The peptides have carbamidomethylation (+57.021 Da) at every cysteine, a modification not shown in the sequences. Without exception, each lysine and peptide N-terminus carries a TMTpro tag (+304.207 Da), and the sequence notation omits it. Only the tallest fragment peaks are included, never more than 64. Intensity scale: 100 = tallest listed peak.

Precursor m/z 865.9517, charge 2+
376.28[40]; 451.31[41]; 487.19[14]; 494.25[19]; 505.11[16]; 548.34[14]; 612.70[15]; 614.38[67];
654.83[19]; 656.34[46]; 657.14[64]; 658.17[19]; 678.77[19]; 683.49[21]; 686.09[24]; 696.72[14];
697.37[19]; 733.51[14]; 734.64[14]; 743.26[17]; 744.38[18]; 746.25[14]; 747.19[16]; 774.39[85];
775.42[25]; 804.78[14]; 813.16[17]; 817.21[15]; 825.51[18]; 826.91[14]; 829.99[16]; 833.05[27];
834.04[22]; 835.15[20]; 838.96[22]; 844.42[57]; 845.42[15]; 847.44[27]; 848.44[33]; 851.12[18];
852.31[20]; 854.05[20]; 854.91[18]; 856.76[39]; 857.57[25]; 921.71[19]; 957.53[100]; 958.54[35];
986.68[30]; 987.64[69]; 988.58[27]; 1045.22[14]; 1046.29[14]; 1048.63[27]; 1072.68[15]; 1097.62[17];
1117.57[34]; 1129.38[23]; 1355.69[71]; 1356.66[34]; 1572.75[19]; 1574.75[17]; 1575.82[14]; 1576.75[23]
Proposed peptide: APGEDPMDYK [95%]
Elemental formula: C64[13C]14H121N13[15N]4O24S
Theoretical neutral mass: 1729.8842 Da
Error: +2.7 ppm
Matched intensity: 34%
Cleavages seen: 5 of 9
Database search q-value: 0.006
Source protein: RAC-beta serine/threonine-protein kinase (AKT2, P31751)
Protein's organism: Homo sapiens
Measured neutral mass: 1729.889 Da
Peak labels:
  451.31 y1
  614.38 y2
  957.53 y5
  1072.68 y6
  1355.69 y9
  376.28 b1
  774.39 b5
  1117.57 b8
  856.76 precursor-18^2
  775.42 b5+i
  958.54 y5+i
  1356.66 y9+i

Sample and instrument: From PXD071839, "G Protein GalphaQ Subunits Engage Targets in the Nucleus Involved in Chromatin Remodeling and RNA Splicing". This one is from Homo sapiens. Biotin labeling (500 µM, 1 h), streptavidin pulldown, on-bead trypsin digestion, TMT10plex labeling, high-pH reversed-phase fractionation into 8 fractions; nano-LC C18 on Orbitrap Fusion with multinotch SPS-MS3; Proteome Discoverer 2.4. Conditions of this sample: strain: HEK293A; material: cells; extract: streptavidin pulldown of biotinylated proteins; multiplexed conditions: Galphaq(Q209L)-TurboID, Galphaq(wild type)-TurboID, TurboID-CaaX control. The digestion used trypsin. Tandem mass spectra were obtained on Orbitrap Fusion by means of CID fragmentation. Fragment tolerance: 0.5 m/z.